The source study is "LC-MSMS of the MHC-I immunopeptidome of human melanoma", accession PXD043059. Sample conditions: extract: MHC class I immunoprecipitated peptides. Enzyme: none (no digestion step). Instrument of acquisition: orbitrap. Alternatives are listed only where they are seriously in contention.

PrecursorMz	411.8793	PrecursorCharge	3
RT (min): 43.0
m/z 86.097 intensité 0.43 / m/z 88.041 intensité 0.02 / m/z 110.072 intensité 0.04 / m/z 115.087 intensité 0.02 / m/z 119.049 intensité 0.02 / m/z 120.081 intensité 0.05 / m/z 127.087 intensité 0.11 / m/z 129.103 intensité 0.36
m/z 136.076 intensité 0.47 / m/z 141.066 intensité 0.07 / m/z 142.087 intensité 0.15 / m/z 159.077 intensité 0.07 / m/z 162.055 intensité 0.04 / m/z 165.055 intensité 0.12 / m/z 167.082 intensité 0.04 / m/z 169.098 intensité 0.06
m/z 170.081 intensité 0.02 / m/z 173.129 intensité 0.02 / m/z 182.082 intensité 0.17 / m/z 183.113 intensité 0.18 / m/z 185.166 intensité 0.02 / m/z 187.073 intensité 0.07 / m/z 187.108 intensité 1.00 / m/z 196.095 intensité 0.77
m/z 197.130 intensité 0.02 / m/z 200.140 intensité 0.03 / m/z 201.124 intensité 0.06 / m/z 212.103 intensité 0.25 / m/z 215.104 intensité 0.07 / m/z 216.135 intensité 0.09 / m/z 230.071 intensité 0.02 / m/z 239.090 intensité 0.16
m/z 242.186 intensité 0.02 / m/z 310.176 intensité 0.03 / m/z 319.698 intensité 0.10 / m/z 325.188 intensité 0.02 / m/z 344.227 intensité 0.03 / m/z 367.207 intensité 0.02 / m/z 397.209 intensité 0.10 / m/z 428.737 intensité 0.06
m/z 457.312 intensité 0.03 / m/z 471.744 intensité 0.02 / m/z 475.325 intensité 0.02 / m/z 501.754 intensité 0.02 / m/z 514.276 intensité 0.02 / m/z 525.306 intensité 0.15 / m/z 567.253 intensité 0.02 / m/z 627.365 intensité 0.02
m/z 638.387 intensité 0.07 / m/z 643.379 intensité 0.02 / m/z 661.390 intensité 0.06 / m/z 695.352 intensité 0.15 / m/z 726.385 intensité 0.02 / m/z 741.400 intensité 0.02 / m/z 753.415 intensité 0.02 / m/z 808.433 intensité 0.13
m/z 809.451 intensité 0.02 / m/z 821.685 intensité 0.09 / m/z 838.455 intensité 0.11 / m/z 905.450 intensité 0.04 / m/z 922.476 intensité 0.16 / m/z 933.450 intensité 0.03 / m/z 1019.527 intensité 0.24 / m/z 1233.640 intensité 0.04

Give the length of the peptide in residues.
10 amino acid residues.

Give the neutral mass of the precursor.
In daltons, 1232.616, from (m/z − 1.00728) × 3.

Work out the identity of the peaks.
182.082  y1 +Y
567.253  y4 +RND
695.352  y5 +K
808.433  y6 +I
922.476  y7 +N
1019.527  y8 +P
215.104  b2 +DV
905.450  y7-NH3
501.754  y8-NH3 2+
325.188  b6-H2O 2+
88.041  a1
187.108  a2
197.130  internal VP
212.103  internal PN
242.186  internal IK
514.276  internal KRND
86.097  immonium L/I
136.076  immonium Y

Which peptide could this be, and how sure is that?
DVPNIKRNDY
How sure: very high, 99%

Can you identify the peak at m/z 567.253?
m/z 567.253 is labelled y4, which refers to the last 4 residues (RNDY), charge 1+.